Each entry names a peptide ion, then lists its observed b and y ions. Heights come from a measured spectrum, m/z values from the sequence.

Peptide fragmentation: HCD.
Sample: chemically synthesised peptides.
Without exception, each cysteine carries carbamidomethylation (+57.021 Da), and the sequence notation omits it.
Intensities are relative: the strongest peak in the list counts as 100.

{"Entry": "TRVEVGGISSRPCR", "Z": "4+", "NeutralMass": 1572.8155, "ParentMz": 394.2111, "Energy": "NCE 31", "m_z": [175.119,243.637,258.156,294.655,335.150,338.171,357.224,381.687,432.202,438.229,450.251,466.740,467.242,486.267,491.597,495.251,544.785,585.336,609.306,642.357,675.336,699.378], "I": [15.9,4.5,9.6,1.3,1.0,6.8,8.1,68.8,11.3,12.8,2.9,35.0,16.3,73.7,1.4,100.0,10.5,6.1,1.3,3.2,1.3,11.0], "ann": ["y1","b4++","b2","y4++","y2","y5++","b3","y6++","y3","y7++","b9++","y8++","b13+++","b4","y13+++","y9++","y10++","b5","y11++","b6","y5","b7"]}

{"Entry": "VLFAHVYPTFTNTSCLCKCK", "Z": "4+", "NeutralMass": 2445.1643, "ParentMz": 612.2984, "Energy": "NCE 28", "m_z": [147.113,213.160,284.666,307.143,334.200,360.228,415.732,435.238,464.258,473.546,478.212,514.782,528.735,539.579,568.324,585.757,595.269,636.281,638.840,667.393,672.643,696.322,708.353,709.815,745.345,760.339,783.039,808.865,830.456,868.384,890.397,939.931,955.416,1008.460,1028.556,1056.464,1170.506,1271.554], "I": [4.2,32.2,1.6,7.8,3.5,1.5,1.5,3.9,2.9,2.2,4.3,1.3,7.7,20.5,10.7,12.8,7.4,28.0,1.7,13.5,31.6,8.8,3.6,26.1,100.0,16.3,50.6,49.8,17.3,6.2,25.6,11.4,8.2,3.1,2.3,3.5,3.7,2.4], "ann": ["y1","b2","b5++","y2","b6++","b3","b7++","y3","b8++","y11+++","y7++","b9++","y8++","y13+++","b5","y9++","y4","y10++","b11++","b6","y16+++","y17+++","y5","y11++","y18+++","y12++","y19+++","y13++","b7","y6","y14++","y15++","y7","y16++","b9","y8","y9","y10"]}

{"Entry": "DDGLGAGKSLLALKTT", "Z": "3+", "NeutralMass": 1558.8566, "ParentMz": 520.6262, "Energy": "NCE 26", "m_z": [120.066,231.061,288.083,323.710,349.208,401.167,457.733,462.292,516.327,533.329,551.845,580.356,636.898,646.413,665.409,914.458], "I": [81.0,20.1,42.2,7.4,6.6,10.4,7.1,15.5,15.9,29.8,8.0,100.0,9.8,14.4,34.8,9.8], "ann": ["y1","b2","b3","y6++","y3","b4","b10++","y4","y10++","y5","y11++","y12++","y13++","y6","y14++","b10"]}

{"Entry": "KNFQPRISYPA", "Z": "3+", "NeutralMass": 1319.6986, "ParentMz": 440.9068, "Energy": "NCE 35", "m_z": [187.108,243.145,350.171,386.217,442.759,466.253,486.275,518.272,550.287,567.806,771.426,803.441,884.510,971.542], "I": [100.0,3.8,0.6,9.9,5.6,0.6,45.6,1.8,3.4,30.8,0.9,0.5,0.7,8.0], "ann": ["y2","b2","y3","b6++","b7++","y8++","b8++","b4","y5","b9++","b6","y7","b7","b8"]}

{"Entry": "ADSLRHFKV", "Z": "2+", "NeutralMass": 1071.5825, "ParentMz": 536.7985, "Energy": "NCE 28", "m_z": [118.086,187.071,246.181,274.103,340.677,393.250,414.212,443.767,478.259,501.280,530.309,543.289,680.347,686.410,827.416,886.526,955.511,1001.553], "I": [2.4,3.4,20.1,3.1,2.9,6.8,6.3,35.2,100.0,5.0,2.7,8.0,24.8,3.9,33.0,5.9,1.6,1.9], "ann": ["y1","b2","y2","b3","b6++","y3","b7++","y7++","b8++","y8++","y4","b5","b6","y5","b7","y7","b8","y8"]}

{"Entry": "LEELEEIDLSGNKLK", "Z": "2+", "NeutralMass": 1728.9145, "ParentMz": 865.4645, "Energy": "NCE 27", "m_z": [147.113,243.134,260.197,372.177,388.292,485.261,502.335,558.817,559.356,614.303,623.338,646.388,679.880,743.346,744.401,759.472,792.412,808.923,874.499,971.457,987.583,1084.541,1116.626,1171.573,1245.668,1342.637,1358.753,1487.795,1583.816,1616.838], "I": [15.4,70.9,12.7,100.0,9.8,32.6,4.5,2.1,24.1,27.5,10.6,38.5,30.6,37.4,67.0,51.9,1.6,33.9,92.9,21.8,62.4,5.4,71.3,2.9,71.2,3.5,25.3,19.5,12.0,2.1], "ann": ["y1","b2","y2","b3","y3","b4","y4","y10++","y5","b5","y11++","y6","y12++","b6","y13++","y7","b14++","y14++","y8","b8","y9","b9","y10","b10","y11","b12","y12","y13","b14","y14"]}